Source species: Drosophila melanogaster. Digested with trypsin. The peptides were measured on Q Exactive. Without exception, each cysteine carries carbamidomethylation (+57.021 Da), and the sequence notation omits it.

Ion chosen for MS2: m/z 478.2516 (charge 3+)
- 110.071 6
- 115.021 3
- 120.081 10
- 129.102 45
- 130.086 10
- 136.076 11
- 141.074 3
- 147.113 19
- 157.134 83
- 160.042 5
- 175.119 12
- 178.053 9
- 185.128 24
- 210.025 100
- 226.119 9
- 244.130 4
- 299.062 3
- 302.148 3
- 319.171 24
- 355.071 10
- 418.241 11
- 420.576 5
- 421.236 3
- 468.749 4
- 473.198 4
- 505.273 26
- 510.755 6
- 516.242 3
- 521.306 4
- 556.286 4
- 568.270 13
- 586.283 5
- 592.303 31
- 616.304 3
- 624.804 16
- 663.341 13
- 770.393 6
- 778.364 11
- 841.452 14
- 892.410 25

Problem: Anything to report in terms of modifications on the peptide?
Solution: No, there is none to report.

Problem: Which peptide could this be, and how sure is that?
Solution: AILDKNDASSVSGR, probability 0.99

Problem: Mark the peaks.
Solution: 157.134: a2 | 592.303: y6 | 505.273: y5 | 892.410: y9 | 319.171: y3 | 185.128: b2 | 624.804: y12^2 | 841.452: b8 | 663.341: y7 | 568.270: y11^2 | 175.119: y1 | 778.364: y8 | 418.241: y4 | 770.393: b7 | 510.755: y10^2 | 244.130: int DK | 473.198: int DKND | 302.148: y3-NH3 | 616.304: y12-NH3^2

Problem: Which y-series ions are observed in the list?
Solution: y1, y3, y4, y5, y6, y7, y8, y9, y10, y11 and y12.

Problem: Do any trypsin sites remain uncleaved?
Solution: The number of missed sites is 1: after K5.